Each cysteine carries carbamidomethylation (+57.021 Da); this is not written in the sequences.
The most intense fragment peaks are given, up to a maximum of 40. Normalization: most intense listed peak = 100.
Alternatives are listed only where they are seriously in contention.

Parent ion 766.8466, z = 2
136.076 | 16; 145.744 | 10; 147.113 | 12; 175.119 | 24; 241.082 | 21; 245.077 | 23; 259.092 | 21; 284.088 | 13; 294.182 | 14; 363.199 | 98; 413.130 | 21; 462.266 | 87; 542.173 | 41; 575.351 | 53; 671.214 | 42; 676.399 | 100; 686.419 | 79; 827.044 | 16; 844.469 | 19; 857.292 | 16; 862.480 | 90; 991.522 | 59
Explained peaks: 175.119 (y1 +R); 363.199 (y3 +ST); 462.266 (y4 +V); 575.351 (y5 +I); 676.399 (y6 +T); 862.480 (y7 +W); 991.522 (y8 +E); 284.088 (b3 +(-17.03)-QGD); 413.130 (b4 +E); 542.173 (b5 +E); 671.214 (b6 +E); 857.292 (b7 +W); 844.469 (y7-H2O); 241.082 (int EE-H2O); 245.077 (int DE); 259.092 (int EE)
Plausible peptides: {"(-17.03)-QGDEEEWTIVSTR": "very strong"}
Share of listed intensity explained: 83%; Bond coverage: 9 of 12; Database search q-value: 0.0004; Protein: Titin (Ttn, A2ASS6); Location: 28996-29008; Organism: Mus musculus

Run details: The sample was obtained from Mus musculus. Conditions of this sample: material: soleus muscle fiber sarcoplasm, laser-microdissected; extract: tryptic digest. The proteins had been digested by trypsin. MS/MS acquired on Q Exactive.